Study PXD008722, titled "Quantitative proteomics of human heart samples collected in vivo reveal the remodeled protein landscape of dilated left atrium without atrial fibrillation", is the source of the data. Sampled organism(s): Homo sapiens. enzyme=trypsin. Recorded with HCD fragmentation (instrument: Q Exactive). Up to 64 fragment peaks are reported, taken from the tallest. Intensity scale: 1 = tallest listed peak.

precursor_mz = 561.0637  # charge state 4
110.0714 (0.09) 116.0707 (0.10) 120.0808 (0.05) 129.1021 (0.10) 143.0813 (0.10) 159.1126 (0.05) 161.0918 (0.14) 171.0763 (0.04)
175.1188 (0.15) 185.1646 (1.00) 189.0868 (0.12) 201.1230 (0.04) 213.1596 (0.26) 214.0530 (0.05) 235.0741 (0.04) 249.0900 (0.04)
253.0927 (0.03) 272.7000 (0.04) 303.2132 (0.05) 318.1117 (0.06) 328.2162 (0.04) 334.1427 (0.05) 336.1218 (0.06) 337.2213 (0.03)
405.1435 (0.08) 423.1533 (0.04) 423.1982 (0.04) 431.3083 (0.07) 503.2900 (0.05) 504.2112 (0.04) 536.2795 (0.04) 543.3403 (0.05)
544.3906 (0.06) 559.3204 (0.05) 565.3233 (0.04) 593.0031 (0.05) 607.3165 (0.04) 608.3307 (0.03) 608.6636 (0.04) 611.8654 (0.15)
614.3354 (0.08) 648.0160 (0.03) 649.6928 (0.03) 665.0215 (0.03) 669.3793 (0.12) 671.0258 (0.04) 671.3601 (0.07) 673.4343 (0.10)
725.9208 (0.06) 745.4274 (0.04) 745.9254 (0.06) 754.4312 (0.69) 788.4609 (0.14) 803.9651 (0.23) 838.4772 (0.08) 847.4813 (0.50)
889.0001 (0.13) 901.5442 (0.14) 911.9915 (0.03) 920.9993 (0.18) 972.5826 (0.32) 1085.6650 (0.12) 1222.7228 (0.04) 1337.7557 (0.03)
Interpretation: VISTM[Oxidation]SVGIDHLALDEIKKR, probability 0.99
PTMs: oxidation on M5; Calculated monoisotopic mass: 2240.2199 Da; Mass error: +2.6 ppm; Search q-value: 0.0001; Source protein: Glyoxylate reductase/hydroxypyruvate reductase (GRHPR, Q9UBQ7); Position in protein: 77-96; Taxon: Homo sapiens; Neutral mass: 2240.226 Da; Order not fixed by the main ion series: V1-I2
Peak annotations:
- y1+, 175.1188
- y2+, 303.2132
- y3+, 431.3083
- y4+, 544.3906
- y4++, 272.7000
- y5+, 673.4343
- y5++, 337.2213
- y6+, 788.4609
- y7+, 901.5442
- y8+, 972.5826
- y9+, 1085.6650
- y9++, 543.3403
- y10+, 1222.7228
- y10++, 611.8654
- y11+, 1337.7557
- y11++, 669.3793
- y12++, 725.9208
- y13++, 754.4312
- y13+++, 503.2900
- y14++, 803.9651
- y15++, 847.4813
- y15+++, 565.3233
- y16++, 920.9993
- y16+++, 614.3354
- y17+++, 648.0160
- b2+, 213.1596
- y5-H2O++, 328.2162
- y13-H2O++, 745.4274
- y13-NH3++, 745.9254
- y15-H2O++, 838.4772
- y16-CH4SO++, 889.0001
- y16-H2O++, 911.9915
- a2+, 185.1646
- internal ST-CO, 161.0918
- internal ST-H2O, 171.0763
- internal ST, 189.0868
- internal IS, 201.1230
- internal M[Oxidation]S, 235.0741
- internal TM[Oxidation], 249.0900
- internal DH, 253.0927
- internal STM[Oxidation]-H2O, 318.1117
- internal M[Oxidation]SV, 334.1427
- internal STM[Oxidation], 336.1218
- internal STM[Oxidation]S, 423.1533
- internal GIDH, 423.1982
- H immonium, 110.0714